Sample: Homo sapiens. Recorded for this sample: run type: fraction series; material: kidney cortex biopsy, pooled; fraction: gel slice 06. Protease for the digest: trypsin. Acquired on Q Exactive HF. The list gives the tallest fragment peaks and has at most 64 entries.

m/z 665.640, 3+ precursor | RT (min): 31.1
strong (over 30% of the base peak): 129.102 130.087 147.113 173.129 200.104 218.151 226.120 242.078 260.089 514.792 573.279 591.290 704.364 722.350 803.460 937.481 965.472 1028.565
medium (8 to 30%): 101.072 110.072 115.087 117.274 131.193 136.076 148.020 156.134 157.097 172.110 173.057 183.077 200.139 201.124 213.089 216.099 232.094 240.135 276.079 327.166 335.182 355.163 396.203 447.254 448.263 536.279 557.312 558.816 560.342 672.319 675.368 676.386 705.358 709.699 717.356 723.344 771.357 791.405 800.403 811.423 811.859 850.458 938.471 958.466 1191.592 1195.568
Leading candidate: DGSINTSQSM[Oxidation]HVGEFNQK
Est. probability: 0.90
Elemental formula: C81H127N25O32S
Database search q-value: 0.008
Protein: Solute carrier family 12 member 1 (SLC12A1, Q13621)
Species: Homo sapiens
Observed mass: 1993.898 Da
Residues the ladder does not order: D1-G2, N5-M10, H11-V12, G13-E14, F15-Q17
Annotation: Imm-Q (101.072); Imm-H (110.072); y1-H2O (129.102); y1-NH3 (130.087); y1 (147.113); b2 (173.057); a3 (232.094); b3-H2O (242.078); b3 (260.089); b4-H2O (355.163); y4 (536.279); y6 (722.350); y14^2 (811.859); y8 (958.466)